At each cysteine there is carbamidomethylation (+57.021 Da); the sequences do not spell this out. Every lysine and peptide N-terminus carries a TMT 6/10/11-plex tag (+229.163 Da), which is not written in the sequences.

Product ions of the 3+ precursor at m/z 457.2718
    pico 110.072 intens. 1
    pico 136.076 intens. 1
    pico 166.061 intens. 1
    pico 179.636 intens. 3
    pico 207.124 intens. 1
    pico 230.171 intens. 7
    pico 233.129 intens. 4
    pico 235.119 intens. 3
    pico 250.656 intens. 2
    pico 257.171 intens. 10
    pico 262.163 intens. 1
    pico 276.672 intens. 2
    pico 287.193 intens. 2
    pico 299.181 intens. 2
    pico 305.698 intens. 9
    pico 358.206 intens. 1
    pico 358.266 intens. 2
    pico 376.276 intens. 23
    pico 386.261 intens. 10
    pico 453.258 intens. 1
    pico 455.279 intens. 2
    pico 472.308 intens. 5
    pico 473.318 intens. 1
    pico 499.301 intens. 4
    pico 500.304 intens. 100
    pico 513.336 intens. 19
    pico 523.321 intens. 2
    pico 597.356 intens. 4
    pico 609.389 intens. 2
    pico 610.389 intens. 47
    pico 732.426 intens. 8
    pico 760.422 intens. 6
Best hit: GVNPYPHK (confidence 99%)
Formula: C58[13C]8H102N14[15N]2O15
Mass error: +1.2 ppm
Intensity explained: 90%
Cleavages seen: 7 of 7
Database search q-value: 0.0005
Species: Chlamydomonas reinhardtii
Measured neutral mass: 1368.794 Da
Residues whose order the peaks leave open: none
Fragment assignments:
m/z 376.28: y1
m/z 513.34: y2
m/z 257.17: y2^2
m/z 610.39: y3
m/z 305.70: y3^2
m/z 287.19: b1
m/z 386.26: b2
m/z 500.30: b3
m/z 597.36: b4
m/z 760.42: b5
m/z 358.27: a2
m/z 472.31: a3
m/z 732.43: a5
m/z 207.12: internal PH-CO
m/z 235.12: internal PH
m/z 110.07: imm. H
m/z 136.08: imm. Y
m/z 230.17: tag ion

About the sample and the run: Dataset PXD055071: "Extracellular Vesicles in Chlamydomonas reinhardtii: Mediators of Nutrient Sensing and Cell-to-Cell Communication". The sample analysed here came from Chlamydomonas reinhardtii. The sample: material: extracellular vesicles from culture medium. Peptides were produced with trypsin as the protease. Instrument used: Orbitrap Fusion. Fragmentation used: HCD.